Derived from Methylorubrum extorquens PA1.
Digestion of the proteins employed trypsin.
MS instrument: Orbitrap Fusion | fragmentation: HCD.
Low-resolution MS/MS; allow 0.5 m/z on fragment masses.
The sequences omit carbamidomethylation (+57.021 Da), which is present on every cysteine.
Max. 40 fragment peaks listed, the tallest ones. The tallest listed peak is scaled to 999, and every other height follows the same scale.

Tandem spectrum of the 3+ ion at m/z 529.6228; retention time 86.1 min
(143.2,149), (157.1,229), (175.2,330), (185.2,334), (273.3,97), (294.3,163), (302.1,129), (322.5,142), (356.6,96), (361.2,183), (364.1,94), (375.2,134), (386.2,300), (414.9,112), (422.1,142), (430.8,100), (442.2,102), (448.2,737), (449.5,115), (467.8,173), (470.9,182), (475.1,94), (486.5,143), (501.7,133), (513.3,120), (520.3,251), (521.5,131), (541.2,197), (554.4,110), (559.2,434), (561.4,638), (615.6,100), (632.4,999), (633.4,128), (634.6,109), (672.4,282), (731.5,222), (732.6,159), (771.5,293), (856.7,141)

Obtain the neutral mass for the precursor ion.
Subtract 1.00728 from the m/z and multiply the result by 3: 1585.847 Da.

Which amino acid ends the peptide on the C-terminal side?
R, arginine.

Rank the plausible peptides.
IAPGFAADLVALSADR
Reliability: confident

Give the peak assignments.
y1: 175.2
y3: 361.2
y4: 448.2
y5: 561.4
y6: 632.4
y7: 731.5
b2: 185.2
b5: 486.5
b9: 856.7
a2 or y1-H2O: 157.1
y6 M+1: 633.4

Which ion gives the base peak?
The signal at m/z 632.4 corresponds to y6, namely the last 6 residues (ALSADR), charge 1+.

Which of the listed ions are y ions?
y1, y3, y4, y5, y6 and y7.